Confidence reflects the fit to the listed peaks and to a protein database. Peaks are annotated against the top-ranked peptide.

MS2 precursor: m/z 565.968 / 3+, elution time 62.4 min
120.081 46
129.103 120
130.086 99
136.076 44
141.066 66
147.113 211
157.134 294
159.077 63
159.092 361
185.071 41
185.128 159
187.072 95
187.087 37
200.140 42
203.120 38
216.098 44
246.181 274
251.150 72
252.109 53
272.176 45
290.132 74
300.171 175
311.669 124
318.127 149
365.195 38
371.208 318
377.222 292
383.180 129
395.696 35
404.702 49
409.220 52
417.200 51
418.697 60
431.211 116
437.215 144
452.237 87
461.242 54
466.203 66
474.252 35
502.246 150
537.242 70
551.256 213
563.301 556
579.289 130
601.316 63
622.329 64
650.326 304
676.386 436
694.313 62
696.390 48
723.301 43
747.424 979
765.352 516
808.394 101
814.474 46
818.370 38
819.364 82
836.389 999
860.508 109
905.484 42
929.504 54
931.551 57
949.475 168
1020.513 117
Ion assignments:
147.113	y1
246.181	y2
377.222	y3
563.301	y4
676.386	y5
747.424	y6
860.508	y7
931.551	y8
187.072	b2
437.215	b4
551.256	b5
650.326	b6
765.352	b7
383.180	b7²⁺
836.389	b8
418.697	b8²⁺
949.475	b9
1020.513	b10
129.103	y1-H2O
130.086	y1-NH3
819.364	b8-NH3
502.246	b10-NH3²⁺
159.077	a2
409.220	a4
622.329	a6
808.394	a8
157.134	internal-AI-CO
185.128	internal-AI
251.150	internal-IH
252.109	internal-HN
272.176	internal-LW-CO
290.132	internal-WM-CO
300.171	internal-LW
318.127	internal-WM
365.195	internal-IHN
371.208	internal-ALW
417.200	internal-WMV
431.211	internal-LWM
466.203	internal-HNVD
159.092	immonium W
Top candidate: ADIHNVDAIALWMVK (prob. 0.99)
Mods: none | Chemical formula: C77H122N20O21S | Calculated monoisotopic mass: 1694.8814 Da | Intensity explained: 86% | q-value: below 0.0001 | Species: Photorhabdus laumondii | Measured neutral mass: 1694.882 Da | Order not shown by the fragments: A1-D2, I3-H4

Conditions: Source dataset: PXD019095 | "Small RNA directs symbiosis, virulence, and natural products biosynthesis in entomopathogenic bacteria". Source species: Photorhabdus laumondii. Cleavage enzyme: trypsin. Instrument for these spectra: Q Exactive.